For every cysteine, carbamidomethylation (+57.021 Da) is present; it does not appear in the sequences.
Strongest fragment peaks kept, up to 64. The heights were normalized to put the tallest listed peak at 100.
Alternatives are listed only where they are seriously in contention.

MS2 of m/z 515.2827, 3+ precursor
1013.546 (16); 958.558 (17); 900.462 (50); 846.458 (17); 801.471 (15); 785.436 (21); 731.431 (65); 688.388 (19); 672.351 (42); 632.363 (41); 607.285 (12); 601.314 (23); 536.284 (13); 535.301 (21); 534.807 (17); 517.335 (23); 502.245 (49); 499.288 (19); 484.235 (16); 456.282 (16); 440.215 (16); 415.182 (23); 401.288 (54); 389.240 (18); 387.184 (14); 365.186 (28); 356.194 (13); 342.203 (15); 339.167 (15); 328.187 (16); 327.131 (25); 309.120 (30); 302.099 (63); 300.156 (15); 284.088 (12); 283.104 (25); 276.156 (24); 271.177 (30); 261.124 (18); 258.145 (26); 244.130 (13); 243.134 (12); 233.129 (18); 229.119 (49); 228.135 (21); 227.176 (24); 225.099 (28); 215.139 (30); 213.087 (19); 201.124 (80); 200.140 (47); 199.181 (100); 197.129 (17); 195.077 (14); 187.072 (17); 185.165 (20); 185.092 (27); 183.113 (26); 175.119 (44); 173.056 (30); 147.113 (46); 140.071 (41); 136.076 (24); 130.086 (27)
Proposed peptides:
1. ETNLQNIVDKIEK (99%)
Chemical formula: C66H114N18O24
Monoisotopic mass: 1542.8253 Da
Share of listed intensity explained: 24%
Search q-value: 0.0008
Protein: Polysaccharide deacetylase (HMPREF0397_0691, D5RBV6)
Residues: 326-338
Neutral mass: 1542.826 Da
Fragment annotation:
1013.546 (16) = none; 958.558 (17) = y8+; 900.462 (50) = none; 846.458 (17) = none; 801.471 (15) = none; 785.436 (21) = none; 731.431 (65) = y6+; 688.388 (19) = none; 672.351 (42) = none; 632.363 (41) = y5+; 607.285 (12) = none; 601.314 (23) = none; 536.284 (13) = none; 535.301 (21) = y9-NH3++; 534.807 (17) = y9-H2O++; 517.335 (23) = y4+; 502.245 (49) = none; 499.288 (19) = none; 484.235 (16) = none; 456.282 (16) = int. IVDK; 440.215 (16) = b4-H2O+; 415.182 (23) = none; 401.288 (54) = none; 389.240 (18) = y3+; 387.184 (14) = none; 365.186 (28) = none; 356.194 (13) = int. NLQ; 342.203 (15) = none; 339.167 (15) = none; 328.187 (16) = int. IVD; 327.131 (25) = b3-H2O+; 309.120 (30) = none; 302.099 (63) = none; 300.156 (15) = none; 284.088 (12) = none; 283.104 (25) = none; 276.156 (24) = y2+; 271.177 (30) = none; 261.124 (18) = none; 258.145 (26) = y2-H2O+; 244.130 (13) = none; 243.134 (12) = none; 233.129 (18) = none; 229.119 (49) = none; 228.135 (21) = none; 227.176 (24) = none; 225.099 (28) = none; 215.139 (30) = none; 213.087 (19) = b2-H2O+; 201.124 (80) = none; 200.140 (47) = none; 199.181 (100) = none; 197.129 (17) = none; 195.077 (14) = none; 187.072 (17) = none; 185.165 (20) = none; 185.092 (27) = none; 183.113 (26) = none; 175.119 (44) = none; 173.056 (30) = none; 147.113 (46) = y1+; 140.071 (41) = none; 136.076 (24) = none; 130.086 (27) = y1-NH3+
Further peaks fit a co-eluting peptide: LLDGEIDIAVHSMK/3 at m/z 514.27, with b2+ 227.18, b3+ 342.20, y3+ 365.19, y4+ 502.25, y5+ 601.31, y6+ 672.35, y7+ 785.44, y8+ 900.46, y9+ 1013.55

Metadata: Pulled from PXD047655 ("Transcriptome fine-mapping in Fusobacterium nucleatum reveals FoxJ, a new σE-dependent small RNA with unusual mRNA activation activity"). The sample was sourced from Fusobacterium nucleatum subsp. nucleatum ATCC 23726. Conditions of this sample: strain: ATCC 23726; material: cells; genome: NZ_CP028109.1. Proteins were digested with trypsin. Spectra were acquired by HCD fragmentation; the instrument was Orbitrap Fusion.